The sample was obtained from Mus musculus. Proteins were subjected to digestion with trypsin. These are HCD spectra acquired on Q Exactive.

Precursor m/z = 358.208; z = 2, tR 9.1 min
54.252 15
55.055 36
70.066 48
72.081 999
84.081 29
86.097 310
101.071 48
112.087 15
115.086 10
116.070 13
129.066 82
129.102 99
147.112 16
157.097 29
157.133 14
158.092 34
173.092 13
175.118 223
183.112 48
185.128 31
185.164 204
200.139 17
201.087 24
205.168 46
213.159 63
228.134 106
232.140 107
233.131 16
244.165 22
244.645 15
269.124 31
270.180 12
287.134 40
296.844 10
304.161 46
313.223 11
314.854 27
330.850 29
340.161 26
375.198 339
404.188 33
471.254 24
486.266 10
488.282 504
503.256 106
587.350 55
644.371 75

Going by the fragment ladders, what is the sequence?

The precursor m/z of 358.208 at charge 2+ translates to a neutral mass of 714.401 Da.

The y-ion series, read from the C-terminus, with a start of 19.018 (water plus a proton):
y1 175.118: +156.100 = R
y2 304.161: +129.043 = E
y3 375.198: +71.037 = A
y4 488.282: +113.084 = L/I
y5 587.350: +99.068 = V
y6 644.371: +57.021 = G
What remains between the final y ion and the whole peptide (MH+)? 71.04 = A

b series, read from the N-terminus, beginning at a proton (1.007):
b 129.066: +128.059 = a mass that would fit Q, or A + G
b 228.134: +99.068 = V

This spectrum was matched to AGVLAER, which has a computed mass of 714.402 Da. The masses do not tell L from I, so that choice is not read from the ladders.

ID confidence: very strong, 99%
Peaks accounted for:
V immonium: 72.081
L/I immonium: 86.097
a2: 101.071
R-NH3 immonium: 112.087
b2: 129.066
int(GV-CO): 129.102
int(GV): 157.097
int(LA-CO): 157.133
y1-NH3: 158.092
int(AE-CO): 173.092
y1: 175.118
int(LA): 185.128
int(VL-CO): 185.164
a3: 200.139
int(AE): 201.087
int(VL): 213.159
b3: 228.134
y4^2: 244.645
int(GVL): 270.180
y2-NH3: 287.134
y2: 304.161
y3: 375.198
y4-NH3: 471.254
y4: 488.282
y5: 587.350
y6: 644.371